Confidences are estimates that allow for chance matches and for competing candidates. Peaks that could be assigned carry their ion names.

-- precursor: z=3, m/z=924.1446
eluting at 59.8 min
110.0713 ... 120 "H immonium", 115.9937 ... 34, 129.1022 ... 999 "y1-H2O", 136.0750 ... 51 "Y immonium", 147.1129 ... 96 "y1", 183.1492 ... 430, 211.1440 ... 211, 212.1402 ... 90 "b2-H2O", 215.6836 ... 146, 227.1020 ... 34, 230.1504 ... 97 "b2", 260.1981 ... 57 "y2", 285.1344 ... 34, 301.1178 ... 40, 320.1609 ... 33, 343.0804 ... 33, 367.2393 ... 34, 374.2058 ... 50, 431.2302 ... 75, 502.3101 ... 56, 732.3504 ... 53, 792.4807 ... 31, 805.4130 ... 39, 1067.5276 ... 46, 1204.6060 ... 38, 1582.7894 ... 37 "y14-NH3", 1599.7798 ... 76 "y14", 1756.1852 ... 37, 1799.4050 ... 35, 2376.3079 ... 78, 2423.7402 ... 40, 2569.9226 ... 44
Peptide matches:
1) TKPIYGVQFHPEVAHTEYGNEILK: possible, 60%

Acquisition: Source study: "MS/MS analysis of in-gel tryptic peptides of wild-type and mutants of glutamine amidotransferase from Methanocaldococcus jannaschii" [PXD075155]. The sample under study is from Methanocaldococcus jannaschii. Experimental condition: material: purified recombinant glutamine amidotransferase, in-gel tryptic peptides; genotype: D110N substitution. Enzyme: trypsin. Analysis was carried out on Q Exactive HF.